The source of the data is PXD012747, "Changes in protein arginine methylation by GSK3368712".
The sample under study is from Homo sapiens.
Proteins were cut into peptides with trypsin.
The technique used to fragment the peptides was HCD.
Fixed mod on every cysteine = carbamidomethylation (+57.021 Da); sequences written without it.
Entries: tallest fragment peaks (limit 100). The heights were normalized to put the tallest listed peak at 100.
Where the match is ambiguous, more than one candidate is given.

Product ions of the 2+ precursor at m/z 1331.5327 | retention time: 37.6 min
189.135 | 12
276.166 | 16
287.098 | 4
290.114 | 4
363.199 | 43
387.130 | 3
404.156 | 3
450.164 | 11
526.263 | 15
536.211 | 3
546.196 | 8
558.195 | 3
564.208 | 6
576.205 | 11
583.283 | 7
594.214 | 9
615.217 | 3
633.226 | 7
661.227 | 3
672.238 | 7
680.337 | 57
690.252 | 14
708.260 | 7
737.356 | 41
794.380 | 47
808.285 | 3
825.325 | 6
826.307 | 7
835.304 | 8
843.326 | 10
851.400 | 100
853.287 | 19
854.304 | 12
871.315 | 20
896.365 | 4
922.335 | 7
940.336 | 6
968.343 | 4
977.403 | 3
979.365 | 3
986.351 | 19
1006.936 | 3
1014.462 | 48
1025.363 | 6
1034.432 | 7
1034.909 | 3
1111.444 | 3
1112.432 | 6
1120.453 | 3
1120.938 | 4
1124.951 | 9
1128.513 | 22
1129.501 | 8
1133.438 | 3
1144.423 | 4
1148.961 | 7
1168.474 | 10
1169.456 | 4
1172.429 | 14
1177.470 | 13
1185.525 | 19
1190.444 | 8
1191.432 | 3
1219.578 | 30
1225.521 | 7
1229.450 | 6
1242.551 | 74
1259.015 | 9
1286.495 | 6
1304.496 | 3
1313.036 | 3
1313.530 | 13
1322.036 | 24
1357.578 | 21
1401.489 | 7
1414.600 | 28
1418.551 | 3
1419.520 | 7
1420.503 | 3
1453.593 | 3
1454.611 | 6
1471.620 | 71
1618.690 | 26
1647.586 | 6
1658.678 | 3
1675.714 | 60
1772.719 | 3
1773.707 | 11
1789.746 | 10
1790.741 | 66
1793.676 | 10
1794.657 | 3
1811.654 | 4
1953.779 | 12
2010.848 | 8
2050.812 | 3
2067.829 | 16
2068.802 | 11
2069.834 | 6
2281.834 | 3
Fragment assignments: nothing assigned
Sequence: not identified